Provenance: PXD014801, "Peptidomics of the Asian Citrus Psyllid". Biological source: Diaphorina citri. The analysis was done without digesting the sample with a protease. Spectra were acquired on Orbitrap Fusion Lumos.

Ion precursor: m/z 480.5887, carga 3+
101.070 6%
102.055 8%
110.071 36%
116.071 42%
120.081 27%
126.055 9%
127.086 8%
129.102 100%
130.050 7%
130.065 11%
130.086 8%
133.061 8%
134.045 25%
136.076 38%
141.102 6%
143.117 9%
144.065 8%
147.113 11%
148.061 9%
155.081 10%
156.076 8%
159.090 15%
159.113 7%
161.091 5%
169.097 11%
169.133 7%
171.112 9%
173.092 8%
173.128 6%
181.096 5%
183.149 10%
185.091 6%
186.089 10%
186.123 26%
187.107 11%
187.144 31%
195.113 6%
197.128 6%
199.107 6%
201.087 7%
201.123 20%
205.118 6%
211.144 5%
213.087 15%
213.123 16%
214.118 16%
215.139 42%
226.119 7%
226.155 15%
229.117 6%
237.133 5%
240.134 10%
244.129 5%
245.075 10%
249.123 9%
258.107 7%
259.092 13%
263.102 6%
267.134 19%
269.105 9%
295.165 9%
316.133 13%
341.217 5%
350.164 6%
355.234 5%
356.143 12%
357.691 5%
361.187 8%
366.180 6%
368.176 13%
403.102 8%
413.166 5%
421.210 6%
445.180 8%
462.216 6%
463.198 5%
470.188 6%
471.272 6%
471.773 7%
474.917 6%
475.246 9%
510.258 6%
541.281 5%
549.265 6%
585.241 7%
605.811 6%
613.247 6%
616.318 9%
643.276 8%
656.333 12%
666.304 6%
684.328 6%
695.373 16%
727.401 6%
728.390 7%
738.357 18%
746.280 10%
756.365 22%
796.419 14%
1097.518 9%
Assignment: KTLDWTGKEAYK (prob. 90%)
PTMs: none
Calculated mass: 1438.7456 Da
Error: -0.9 ppm
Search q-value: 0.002
Order not shown by the fragments: D4-W5, G7-K8, E9-Y11
Peaks accounted for: 147.11 (y1); 510.26 (y4); 695.37 (y6); 796.42 (y7); 1097.52 (y9); 549.27 (y9++); 605.81 (y10++); 656.33 (y11++); 129.10 (y1-H2O); 130.09 (y1-NH3); 213.12 (b2-NH3); 474.92 (precursor-NH3+++); 102.06 (imm. E); 136.08 (imm. Y); 159.09 (imm. W)